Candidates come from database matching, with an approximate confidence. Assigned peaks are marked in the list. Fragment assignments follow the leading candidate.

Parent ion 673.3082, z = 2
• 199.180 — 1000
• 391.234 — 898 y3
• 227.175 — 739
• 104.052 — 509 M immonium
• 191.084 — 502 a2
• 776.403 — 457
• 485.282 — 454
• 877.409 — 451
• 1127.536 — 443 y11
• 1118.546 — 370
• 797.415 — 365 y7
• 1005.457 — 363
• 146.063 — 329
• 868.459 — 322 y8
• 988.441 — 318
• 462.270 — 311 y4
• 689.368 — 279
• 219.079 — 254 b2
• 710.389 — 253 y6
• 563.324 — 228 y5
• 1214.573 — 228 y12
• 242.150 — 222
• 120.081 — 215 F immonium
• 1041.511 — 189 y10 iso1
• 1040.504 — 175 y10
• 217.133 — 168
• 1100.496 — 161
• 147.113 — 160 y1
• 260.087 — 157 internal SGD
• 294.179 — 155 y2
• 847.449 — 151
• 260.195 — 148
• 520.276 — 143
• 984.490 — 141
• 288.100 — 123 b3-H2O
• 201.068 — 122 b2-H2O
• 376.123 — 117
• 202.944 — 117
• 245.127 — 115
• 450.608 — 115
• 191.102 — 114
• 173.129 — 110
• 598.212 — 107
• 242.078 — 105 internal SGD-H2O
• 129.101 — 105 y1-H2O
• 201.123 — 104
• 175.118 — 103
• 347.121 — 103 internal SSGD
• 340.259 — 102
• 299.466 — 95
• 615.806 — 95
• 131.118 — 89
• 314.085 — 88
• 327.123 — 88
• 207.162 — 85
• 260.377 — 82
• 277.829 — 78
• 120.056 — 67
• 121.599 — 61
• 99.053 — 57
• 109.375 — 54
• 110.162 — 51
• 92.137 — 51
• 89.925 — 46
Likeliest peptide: MSSGDASFTAPFK - 0.99
Modified residues: none; Molecular formula: C59H88N14O20S; Theoretical neutral mass: 1344.6020 Da; Precursor error: -0.1 ppm; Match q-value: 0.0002; Observed mass: 1344.602 Da; Residues whose order the peaks leave open: G4-D5

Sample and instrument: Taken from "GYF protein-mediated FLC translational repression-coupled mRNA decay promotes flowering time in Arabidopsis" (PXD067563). Sample from Arabidopsis thaliana. Sample details: material: seedlings; time: 1 week old; genotype: wild type; treatment: GFP-Trap pull-down; extract: GFP-Trap immunoprecipitate, on-bead digest. Proteolysis: trypsin. Fragmentation: HCD; instrument: Orbitrap Eclipse.